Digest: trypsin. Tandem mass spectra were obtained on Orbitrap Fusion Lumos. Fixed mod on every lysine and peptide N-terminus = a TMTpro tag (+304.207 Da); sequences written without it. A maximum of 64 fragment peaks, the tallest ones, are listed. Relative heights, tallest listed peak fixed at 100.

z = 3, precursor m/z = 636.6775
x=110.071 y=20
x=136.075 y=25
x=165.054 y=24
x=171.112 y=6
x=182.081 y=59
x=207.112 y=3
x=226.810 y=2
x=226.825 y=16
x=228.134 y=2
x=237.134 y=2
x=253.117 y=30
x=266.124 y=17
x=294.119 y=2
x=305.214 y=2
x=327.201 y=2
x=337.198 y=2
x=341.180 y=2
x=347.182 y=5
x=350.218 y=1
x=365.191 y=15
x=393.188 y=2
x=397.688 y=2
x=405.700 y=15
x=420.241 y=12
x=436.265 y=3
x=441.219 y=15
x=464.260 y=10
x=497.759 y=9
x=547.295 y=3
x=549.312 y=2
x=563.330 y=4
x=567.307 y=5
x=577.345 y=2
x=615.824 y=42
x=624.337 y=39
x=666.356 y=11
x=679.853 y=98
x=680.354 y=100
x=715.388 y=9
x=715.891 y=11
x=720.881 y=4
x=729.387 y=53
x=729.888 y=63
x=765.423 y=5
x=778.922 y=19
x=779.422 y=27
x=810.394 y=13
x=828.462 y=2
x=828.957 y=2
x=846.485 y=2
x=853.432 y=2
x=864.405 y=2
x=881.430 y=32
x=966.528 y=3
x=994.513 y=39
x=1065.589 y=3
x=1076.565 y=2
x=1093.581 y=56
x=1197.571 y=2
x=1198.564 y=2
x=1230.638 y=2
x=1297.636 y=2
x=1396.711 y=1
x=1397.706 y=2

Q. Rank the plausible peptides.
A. DFNEALVHQVVVAY
Posterior probability: 0.99

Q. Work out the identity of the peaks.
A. 110.07 immonium H | 136.08 immonium Y | 171.11 internal VA | 182.08 y1 | 228.13 internal QV | 237.13 internal VH | 253.12 y2 | 266.12 internal HQ | 305.21 cleaved tag | 327.20 internal QVV | 350.22 internal LVH | 365.19 internal VHQ | 420.24 b1 | 464.26 internal VHQV | 567.31 b2 | 615.82 b8^2+ | 679.85 b9^2+ | 680.35 b9^2+ M+1 | 729.39 b10^2+ | 729.89 b10^2+ M+1 | 778.92 b11^2+ | 779.42 b11^2+ M+1 | 810.39 b4 | 828.46 b12^2+ | 828.96 b12^2+ M+1 | 853.43 a5 | 864.41 b5-NH3 | 881.43 b5 | 994.51 b6 | 1065.59 a7 | 1076.57 b7-NH3 | 1093.58 b7 | 1230.64 b8

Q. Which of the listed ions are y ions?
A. y1 and y2.

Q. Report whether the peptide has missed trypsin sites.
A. No missed cleavages.